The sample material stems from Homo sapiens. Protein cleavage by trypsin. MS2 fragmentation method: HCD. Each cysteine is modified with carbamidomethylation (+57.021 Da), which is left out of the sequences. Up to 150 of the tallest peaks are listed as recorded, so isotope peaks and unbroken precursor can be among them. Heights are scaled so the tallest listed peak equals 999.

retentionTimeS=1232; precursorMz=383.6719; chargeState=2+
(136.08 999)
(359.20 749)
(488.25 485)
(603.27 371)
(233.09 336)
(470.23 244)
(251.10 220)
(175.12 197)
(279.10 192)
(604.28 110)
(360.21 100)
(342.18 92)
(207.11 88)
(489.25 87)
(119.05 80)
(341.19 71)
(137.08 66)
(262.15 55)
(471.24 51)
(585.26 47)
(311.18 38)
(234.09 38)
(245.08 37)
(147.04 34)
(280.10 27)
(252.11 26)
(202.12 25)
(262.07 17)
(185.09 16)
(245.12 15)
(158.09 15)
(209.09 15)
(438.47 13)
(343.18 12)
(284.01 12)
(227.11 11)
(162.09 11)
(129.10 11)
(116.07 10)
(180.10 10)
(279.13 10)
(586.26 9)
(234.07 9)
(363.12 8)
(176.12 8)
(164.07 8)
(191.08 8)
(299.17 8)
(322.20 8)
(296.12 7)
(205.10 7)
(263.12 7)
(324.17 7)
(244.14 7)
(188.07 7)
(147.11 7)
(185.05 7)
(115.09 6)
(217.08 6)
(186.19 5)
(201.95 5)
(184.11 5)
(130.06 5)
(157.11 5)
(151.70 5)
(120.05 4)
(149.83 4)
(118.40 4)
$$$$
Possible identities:
- YDEPSR	0.99
Calculated mass: 765.3293 Da; Precursor mass error: -0.1 ppm; Matched intensity: 83%; Cleavages seen: 5 of 5; Protein match: Astacin-like metalloendopeptidase (ASTL, Q6HA08); Location: 112-117; Order not fixed by the main ion series: none
Peak identities: 175.12 = y1 | 262.15 = y2 | 359.20 = y3 | 488.25 = y4 | 603.27 = y5 | 279.10 = b2 | 157.11 = y1-H2O | 158.09 = y1-NH3 | 244.14 = y2-H2O | 245.12 = y2-NH3 | 341.19 = y3-H2O | 342.18 = y3-NH3 | 470.23 = y4-H2O | 585.26 = y5-H2O | 251.10 = a2 | 185.09 = int PS | 217.08 = int DE-CO | 245.08 = int DE | 136.08 = imm(Y) | 137.08 = imm(Y) isotope | 176.12 = y1 isotope | 252.11 = a2 isotope | 280.10 = b2 isotope | 343.18 = y3-NH3 isotope | 360.21 = y3 isotope | 471.24 = y4-H2O isotope | 489.25 = y4 isotope | 604.28 = y5 isotope